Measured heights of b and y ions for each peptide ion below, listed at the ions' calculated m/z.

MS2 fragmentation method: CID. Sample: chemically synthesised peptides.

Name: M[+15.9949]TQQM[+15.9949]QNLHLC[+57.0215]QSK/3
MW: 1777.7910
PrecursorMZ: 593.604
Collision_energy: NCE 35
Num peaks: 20
249.090 6 b2
377.149 4 b3
386.692 6 y6(2+)
443.234 4 y7(2+)
500.256 9 y8(2+)
505.208 8 b4
522.234 4 y4
564.285 14 y9(2+)
572.747 100 b9(2+)
629.289 3 b10(2+)
635.318 5 y5
637.803 28 y10(2+)
652.243 3 b5
701.832 28 y11(2+)
765.861 30 y12(2+)
772.377 6 y6
773.334 3 b12(2+)
780.302 1 b6
816.850 15 b13(2+)
894.344 1 b7

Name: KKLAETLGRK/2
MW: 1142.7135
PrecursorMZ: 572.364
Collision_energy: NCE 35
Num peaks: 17
257.197 4 b2
352.208 4 y6(2+)
360.235 2 y3
370.281 3 b3
392.750 1 b7(2+)
441.318 3 b4
444.269 10 y8(2+)
473.319 4 y4
499.311 31 b9(2+)
508.317 100 y9(2+)
703.410 8 y6
774.447 13 y7
784.493 6 b7
841.514 1 b8
887.531 24 y8
997.615 4 b9
1015.626 7 y9

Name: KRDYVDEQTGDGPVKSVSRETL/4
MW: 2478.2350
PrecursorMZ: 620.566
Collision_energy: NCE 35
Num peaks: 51
285.203 1 b2
331.685 3 b5(2+)
340.201 1 y9(3+)
352.701 1 y6(2+)
389.198 35 b6(2+)
396.217 2 y7(2+)
400.230 5 b3
429.902 2 y12(3+)
436.534 1 b11(3+)
453.719 8 b7(2+)
460.264 6 y8(2+)
482.591 2 y14(3+)
487.892 1 b13(3+)
509.798 6 y9(2+)
518.293 17 y4
520.914 2 b14(3+)
525.278 4 y15(3+)
558.325 5 y10(2+)
563.294 5 b4
568.273 13 b9(2+)
586.835 100 y11(2+)
592.623 11 b16(3+)
596.783 3 b10(2+)
605.325 23 y5
606.634 8 y17(3+)
644.349 10 y12(2+)
654.297 46 b11(2+)
662.362 10 b5
672.859 63 y13(2+)
682.807 6 b12(2+)
694.011 3 y19(3+)
704.394 9 y6
706.691 3 b19(3+)
723.383 92 y14(2+)
731.334 2 b13(2+)
749.705 2 b20(3+)
777.389 22 b6
780.868 33 b14(2+)
783.387 6 b21(3+)
784.387 6 y21(3+)
787.413 21 y15(2+)
791.426 35 y7
844.916 7 b15(2+)
851.934 33 y16(2+)
888.432 2 b16(2+)
906.432 6 b7
909.447 15 y17(2+)
919.521 6 y8
1018.589 1 y9
1034.490 2 b8
1172.663 2 y11

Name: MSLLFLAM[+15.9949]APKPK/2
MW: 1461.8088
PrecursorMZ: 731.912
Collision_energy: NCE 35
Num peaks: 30
219.080 1 b2
244.166 19 y2
332.164 18 b3
344.197 4 y6(2+)
372.261 5 y3
436.257 2 y8(2+)
445.248 11 b4
469.313 37 y4
509.791 5 y9(2+)
540.350 30 y5
566.333 16 y10(2+)
592.316 12 b5
610.333 4 b11(2+)
622.875 36 y11(2+)
658.859 6 b12(2+)
666.391 19 y12(2+)
687.386 55 y6
705.400 14 b6
758.423 89 y7
776.438 9 b7
871.507 80 y8
923.473 8 b8
994.510 21 b9
1018.575 100 y9
1091.563 3 b10
1131.659 17 y10
1219.658 10 b11
1244.744 2 y11
1316.711 1 b12
1331.776 2 y12

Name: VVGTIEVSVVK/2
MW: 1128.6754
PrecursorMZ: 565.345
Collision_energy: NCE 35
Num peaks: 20
199.144 16 b2
246.181 2 y2
256.166 2 b3
345.250 2 y3
357.213 6 b4
432.282 8 y4
466.277 3 y9(2+)
470.297 7 b5
515.811 6 y10(2+)
531.350 5 y5
599.340 3 b6
660.393 23 y6
698.408 4 b7
773.477 22 y7
785.440 1 b8
874.524 5 y8
884.509 2 b9
931.546 100 y9
983.577 2 b10
1030.614 2 y10

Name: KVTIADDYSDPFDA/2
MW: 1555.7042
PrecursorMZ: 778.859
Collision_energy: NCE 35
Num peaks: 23
329.218 3 b3
352.150 2 y3
442.302 9 b4
449.203 50 y4
513.340 8 b5
564.230 12 y5
603.288 6 b11(2+)
628.366 12 b6
651.262 10 y6
676.822 13 b12(2+)
734.336 96 b13(2+)
743.393 13 b7
814.325 7 y7
906.457 21 b8
929.352 6 y8
993.489 20 b9
1044.379 8 y9
1108.516 100 b10
1115.416 13 y10
1205.568 3 b11
1228.500 5 y11
1329.548 4 y12
1352.637 13 b12

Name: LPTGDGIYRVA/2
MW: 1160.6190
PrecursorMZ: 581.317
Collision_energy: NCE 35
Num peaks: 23
189.123 1 y2
211.144 7 b2
312.192 5 b3
345.224 6 y3
369.213 4 b4
397.214 2 y7(2+)
425.725 3 y8(2+)
476.248 8 y9(2+)
484.240 66 b5
487.259 15 b9(2+)
508.288 26 y4
524.775 100 y10(2+)
536.793 36 b10(2+)
541.262 3 b6
621.372 7 y5
654.346 4 b7
678.393 85 y6
793.420 15 y7
817.409 2 b8
850.442 27 y8
951.489 34 y9
973.510 5 b9
1048.542 3 y10

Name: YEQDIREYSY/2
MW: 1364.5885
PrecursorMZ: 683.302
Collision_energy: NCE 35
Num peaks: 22
269.113 45 y2
293.113 27 b2
403.196 1 b6(2+)
421.172 12 b3
432.177 5 y3
467.717 3 b7(2+)
536.199 30 b4
537.249 30 y8(2+)
549.249 11 b8(2+)
561.219 9 y4
592.765 64 b9(2+)
601.770 4 y9(2+)
649.283 27 b5
717.320 65 y5
805.384 27 b6
830.404 24 y6
934.427 23 b7
945.431 37 y7
1073.490 58 y8
1097.490 100 b8
1184.522 27 b9
1202.532 4 y9

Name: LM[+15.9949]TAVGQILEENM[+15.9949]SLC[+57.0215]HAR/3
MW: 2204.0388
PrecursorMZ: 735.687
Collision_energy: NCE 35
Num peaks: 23
261.127 5 b2
362.174 2 b3
383.215 1 y3
433.212 2 b4
502.724 1 y8(2+)
532.280 2 b5
543.246 3 y4
631.766 1 y10(2+)
688.308 4 y11(2+)
717.360 2 b7
743.362 1 y6
744.850 2 y12(2+)
808.880 4 y13(2+)
830.444 2 b8
837.390 47 y14(2+)
886.925 32 y15(2+)
890.397 1 y7
922.443 25 y16(2+)
972.967 100 y17(2+)
980.452 1 b17(2+)
1004.440 1 y8
1015.971 1 b18(2+)
1046.485 3 y18(2+)

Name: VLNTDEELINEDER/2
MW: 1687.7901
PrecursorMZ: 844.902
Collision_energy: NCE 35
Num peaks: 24
304.162 8 y2
327.203 2 b3
419.188 7 y3
428.250 3 b4
543.277 6 b5
548.231 11 y4
662.274 100 y5
672.320 5 b6
738.826 15 y12(2+)
775.358 45 y6
795.368 5 y13(2+)
801.362 10 b7
888.442 30 y7
914.447 19 b8
1017.485 17 y8
1027.531 30 b9
1141.573 4 b10
1146.527 17 y9
1261.554 12 y10
1270.616 5 b11
1362.602 8 y11
1385.643 4 b12
1476.645 7 y12
1514.686 2 b13

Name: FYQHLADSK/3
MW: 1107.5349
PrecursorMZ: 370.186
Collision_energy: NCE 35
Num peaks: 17
147.113 5 y1
234.145 60 y2
267.150 5 y5(2+)
288.632 5 b4(2+)
311.139 16 b2
335.680 3 y6(2+)
345.174 3 b5(2+)
349.172 63 y3
380.692 1 b6(2+)
399.709 26 y7(2+)
420.209 5 y4
438.206 100 b7(2+)
481.241 45 y8(2+)
481.722 17 b8(2+)
533.293 3 y5
576.257 3 b4
670.352 2 y6

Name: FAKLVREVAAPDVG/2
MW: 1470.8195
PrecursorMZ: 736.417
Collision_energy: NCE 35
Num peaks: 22
347.208 1 b3
387.187 40 y4
458.225 17 y5
460.292 3 b4
507.808 2 b9(2+)
529.262 4 y6
543.327 7 b10(2+)
559.360 2 b5
591.853 8 b11(2+)
627.364 11 y12(2+)
628.330 4 y7
649.367 37 b12(2+)
662.883 2 y13(2+)
698.901 74 b13(2+)
715.461 2 b6
844.504 3 b7
913.474 5 y9
943.572 21 b8
1012.542 6 y10
1014.609 35 b9
1085.647 100 b10
1125.626 5 y11

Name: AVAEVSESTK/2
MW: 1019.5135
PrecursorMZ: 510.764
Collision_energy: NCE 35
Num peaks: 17
171.113 14 b2
242.150 7 b3
248.160 1 y2
335.193 5 y3
371.193 13 b4
425.711 19 y8(2+)
464.235 9 y4
470.261 16 b5
475.245 3 y9(2+)
551.267 34 y5
557.293 5 b6
650.336 32 y6
686.336 3 b7
773.368 2 b8
779.378 22 y7
850.415 100 y8
874.415 1 b9